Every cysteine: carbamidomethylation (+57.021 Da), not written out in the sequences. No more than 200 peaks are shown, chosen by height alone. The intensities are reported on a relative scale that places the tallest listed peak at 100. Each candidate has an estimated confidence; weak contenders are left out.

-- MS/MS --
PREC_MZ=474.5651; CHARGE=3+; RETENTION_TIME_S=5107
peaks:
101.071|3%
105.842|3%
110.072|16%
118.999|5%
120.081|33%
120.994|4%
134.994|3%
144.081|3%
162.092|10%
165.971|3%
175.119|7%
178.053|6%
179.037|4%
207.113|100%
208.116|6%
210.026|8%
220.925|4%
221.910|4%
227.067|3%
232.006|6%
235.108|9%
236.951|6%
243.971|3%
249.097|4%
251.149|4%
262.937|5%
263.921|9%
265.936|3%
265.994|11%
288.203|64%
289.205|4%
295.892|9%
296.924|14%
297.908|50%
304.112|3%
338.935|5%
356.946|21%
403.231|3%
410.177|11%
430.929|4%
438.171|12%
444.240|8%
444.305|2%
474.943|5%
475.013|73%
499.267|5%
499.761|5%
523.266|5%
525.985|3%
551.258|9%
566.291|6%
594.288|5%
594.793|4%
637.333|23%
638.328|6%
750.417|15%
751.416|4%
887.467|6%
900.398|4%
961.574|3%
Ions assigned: [(101.071, "immonium Q"), (110.072, "immonium H"), (120.081, "immonium F"), (175.119, "y1"), (207.113, "a2"), (208.116, "a2+i"), (235.108, "b2"), (251.149, "int. HL"), (288.203, "y2"), (289.205, "y2+i"), (403.231, "y3"), (438.171, "int. GDQH"), (444.240, "y7(2+)"), (499.267, "y8-H2O(2+)"), (499.761, "y8-NH3(2+)"), (566.291, "y4"), (594.288, "y10(2+)"), (594.793, "y10(2+)+i"), (637.333, "y5"), (750.417, "y6"), (751.416, "y6+i"), (887.467, "y7")]
Best match: SFGDQHLAYDLR
P(correct): 0.99
Modifications: none; Chemical formula: C63H92N18O20; Theoretical neutral mass: 1420.6735 Da; Precursor mass error: -0.0 ppm; Share of listed intensity explained: 51%; Backbone bonds with an ion: 8 of 11; From protein: Uncharacterized protein (CHLRE_12g558000v5, A8JGX6); Residues: 42-53

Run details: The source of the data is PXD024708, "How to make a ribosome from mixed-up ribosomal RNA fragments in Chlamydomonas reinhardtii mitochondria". Species of origin: Chlamydomonas reinhardtii. The enzyme used for digestion was trypsin. MS instrument: Q Exactive.